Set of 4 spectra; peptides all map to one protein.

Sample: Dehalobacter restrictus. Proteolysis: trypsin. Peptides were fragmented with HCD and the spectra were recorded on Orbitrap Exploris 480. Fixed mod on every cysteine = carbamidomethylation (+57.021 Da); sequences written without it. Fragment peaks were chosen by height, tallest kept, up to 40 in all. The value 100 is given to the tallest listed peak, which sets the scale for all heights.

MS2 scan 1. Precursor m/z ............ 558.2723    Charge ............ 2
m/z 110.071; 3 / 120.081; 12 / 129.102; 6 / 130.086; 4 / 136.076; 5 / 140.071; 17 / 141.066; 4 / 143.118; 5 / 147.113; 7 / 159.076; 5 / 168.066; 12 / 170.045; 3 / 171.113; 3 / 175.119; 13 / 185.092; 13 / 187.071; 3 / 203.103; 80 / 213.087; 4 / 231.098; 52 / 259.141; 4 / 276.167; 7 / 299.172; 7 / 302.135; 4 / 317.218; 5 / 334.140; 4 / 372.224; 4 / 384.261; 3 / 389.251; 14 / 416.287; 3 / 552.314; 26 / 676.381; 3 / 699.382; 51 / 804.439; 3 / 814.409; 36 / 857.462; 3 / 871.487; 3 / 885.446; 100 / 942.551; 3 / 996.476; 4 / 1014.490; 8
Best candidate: TEADFYLTR
Assignment confidence: high, 99%
Fragment ions: 120.08 is immonium F, 136.08 is immonium Y, 159.08 is AD-CO internal, 175.12 is y1, 187.07 is AD internal, 203.10 is a2, 213.09 is b2-H2O, 231.10 is b2, 259.14 is y2-NH3, 276.17 is y2, 302.14 is b3, 334.14 is ADF internal, 372.22 is y3-NH3, 389.25 is y3, 552.31 is y4, 699.38 is y5, 814.41 is y6, 885.45 is y7, 996.48 is y8-H2O, 1014.49 is y8

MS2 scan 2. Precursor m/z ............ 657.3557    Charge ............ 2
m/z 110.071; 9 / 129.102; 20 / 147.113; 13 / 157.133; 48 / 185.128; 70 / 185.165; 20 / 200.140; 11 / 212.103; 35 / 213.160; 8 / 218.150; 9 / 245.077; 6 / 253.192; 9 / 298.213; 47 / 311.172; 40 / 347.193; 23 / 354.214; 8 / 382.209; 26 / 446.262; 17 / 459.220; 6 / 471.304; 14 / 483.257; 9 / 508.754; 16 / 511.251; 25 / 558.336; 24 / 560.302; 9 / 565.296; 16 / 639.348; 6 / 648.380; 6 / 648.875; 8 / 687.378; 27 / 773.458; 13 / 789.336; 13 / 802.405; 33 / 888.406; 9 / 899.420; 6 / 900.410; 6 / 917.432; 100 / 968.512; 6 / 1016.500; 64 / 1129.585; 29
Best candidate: ALLVDDESPARK
Assignment confidence: high, 98%
Fragment ions: 129.10 is y1-H2O, 147.11 is y1, 157.13 is a2, 185.13 is b2, 185.17 is LV-CO internal, 213.16 is LV internal, 245.08 is DE internal, 298.21 is b3, 459.22 is y8²⁺, 471.30 is y4, 508.75 is y9²⁺, 558.34 is y5, 565.30 is y10²⁺, 687.38 is y6, 802.41 is y7, 899.42 is y8-H2O, 900.41 is y8-NH3, 917.43 is y8, 1016.50 is y9, 1129.59 is y10

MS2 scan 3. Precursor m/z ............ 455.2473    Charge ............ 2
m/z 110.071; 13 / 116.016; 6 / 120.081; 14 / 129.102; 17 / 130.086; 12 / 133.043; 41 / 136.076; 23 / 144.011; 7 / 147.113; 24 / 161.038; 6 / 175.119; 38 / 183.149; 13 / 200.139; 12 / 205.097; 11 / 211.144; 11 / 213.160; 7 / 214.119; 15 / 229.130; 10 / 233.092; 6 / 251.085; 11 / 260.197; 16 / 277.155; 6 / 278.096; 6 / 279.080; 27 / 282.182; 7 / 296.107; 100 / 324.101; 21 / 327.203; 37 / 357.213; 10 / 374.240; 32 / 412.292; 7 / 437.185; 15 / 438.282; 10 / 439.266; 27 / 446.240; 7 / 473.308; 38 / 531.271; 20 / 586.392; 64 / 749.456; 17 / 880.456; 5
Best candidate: CYLVNIK
Assignment confidence: high, 99%
Fragment ions: 129.10 is y1-H2O, 130.09 is y1-NH3, 133.04 is a1, 136.08 is immonium Y, 147.11 is y1, 213.16 is LV internal, 214.12 is VN internal, 260.20 is y2, 277.16 is YL internal, 296.11 is a2, 324.10 is b2, 327.20 is LVN internal, 357.21 is y3-NH3, 374.24 is y3, 437.19 is b3, 446.24 is prec-H2O²⁺, 473.31 is y4, 586.39 is y5, 749.46 is y6

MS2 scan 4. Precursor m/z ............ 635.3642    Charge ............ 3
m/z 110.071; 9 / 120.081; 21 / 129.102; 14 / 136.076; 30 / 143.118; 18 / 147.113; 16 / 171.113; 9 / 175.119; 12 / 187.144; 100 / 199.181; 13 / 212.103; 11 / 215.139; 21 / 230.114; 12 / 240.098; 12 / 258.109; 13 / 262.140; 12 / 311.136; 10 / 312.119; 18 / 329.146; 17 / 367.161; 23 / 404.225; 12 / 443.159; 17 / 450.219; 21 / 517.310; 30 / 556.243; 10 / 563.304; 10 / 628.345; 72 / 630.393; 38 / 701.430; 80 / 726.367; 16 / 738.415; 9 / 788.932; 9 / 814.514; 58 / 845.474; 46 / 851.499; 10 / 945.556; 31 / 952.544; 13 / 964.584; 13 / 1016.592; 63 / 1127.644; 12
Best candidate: TILIRPEEIIYISTDK
Assignment confidence: high, 99%
Fragment ions: 129.10 is y1-H2O, 136.08 is immonium Y, 147.11 is y1, 187.14 is a2, 215.14 is b2, 262.14 is y2, 450.22 is y4, 563.30 is y5, 726.37 is y6, 788.93 is y13²⁺, 845.47 is y14²⁺, 952.54 is b8

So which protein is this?
Stage 0 sporulation protein A homolog (GQ588_13160, A0A857DM90).

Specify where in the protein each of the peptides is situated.
ALLVDDESPARK (5-16), TILIRPEEIIYISTDK (154-169), TEADFYLTR (176-184), CYLVNIK (205-211).

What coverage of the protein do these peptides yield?
17% (44 of 252 residues).